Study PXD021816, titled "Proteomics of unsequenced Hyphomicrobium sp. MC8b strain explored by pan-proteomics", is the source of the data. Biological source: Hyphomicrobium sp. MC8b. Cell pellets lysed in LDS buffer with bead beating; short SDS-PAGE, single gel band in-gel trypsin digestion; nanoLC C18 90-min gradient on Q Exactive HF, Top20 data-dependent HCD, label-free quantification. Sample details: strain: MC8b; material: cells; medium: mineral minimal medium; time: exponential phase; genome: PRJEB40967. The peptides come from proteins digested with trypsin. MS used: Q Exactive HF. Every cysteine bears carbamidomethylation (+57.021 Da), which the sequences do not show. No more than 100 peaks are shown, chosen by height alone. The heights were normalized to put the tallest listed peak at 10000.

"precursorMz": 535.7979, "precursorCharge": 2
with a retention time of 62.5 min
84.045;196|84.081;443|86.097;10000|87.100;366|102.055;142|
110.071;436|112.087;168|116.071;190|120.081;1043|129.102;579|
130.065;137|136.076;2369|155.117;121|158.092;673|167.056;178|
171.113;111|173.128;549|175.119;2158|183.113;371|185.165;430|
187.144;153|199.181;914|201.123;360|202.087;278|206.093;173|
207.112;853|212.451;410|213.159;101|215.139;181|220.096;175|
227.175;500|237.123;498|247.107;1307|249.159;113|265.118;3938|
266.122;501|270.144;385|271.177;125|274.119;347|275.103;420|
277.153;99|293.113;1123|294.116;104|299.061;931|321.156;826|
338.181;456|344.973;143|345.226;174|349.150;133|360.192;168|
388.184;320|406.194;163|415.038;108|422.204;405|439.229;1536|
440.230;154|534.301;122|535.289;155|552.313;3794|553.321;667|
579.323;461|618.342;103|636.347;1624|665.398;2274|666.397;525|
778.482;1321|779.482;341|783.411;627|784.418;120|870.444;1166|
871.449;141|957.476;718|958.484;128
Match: EYLIITYR
Chance of being right: 0.99
Alternatives: none found
Mods: none
Formula: C51H79N11O14
Mass error: +0.4 ppm
Bonds covered: 6 of 7
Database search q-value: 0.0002
Source protein: Acetoacetate decarboxylase (adc, N0B5W6)
Position in protein: 31-38
Neutral mass: 1069.581 Da
Annotated peaks:
84.045 Imm-E-H2O
86.097 Imm-L/I
87.100 Imm-L/I isotope
102.055 a1
112.087 Imm-R-NH3
136.076 Imm-Y
158.092 y1-NH3
175.119 y1
187.144 int(IT-CO)
199.181 int(LI-CO)
215.139 int(IT)
227.175 int(LI)
249.159 int(YL-CO)
265.118 a2
266.122 a2 isotope
275.103 b2-H2O
277.153 int(YL)
293.113 b2
294.116 b2 isotope
321.156 y2-NH3
338.181 y2
388.184 b3-H2O
406.194 b3
422.204 y3-NH3
439.229 y3
440.230 y3 isotope
534.301 y4-H2O
552.313 y4
553.321 y4 isotope
665.398 y5
666.397 y5 isotope
778.482 y6
779.482 y6 isotope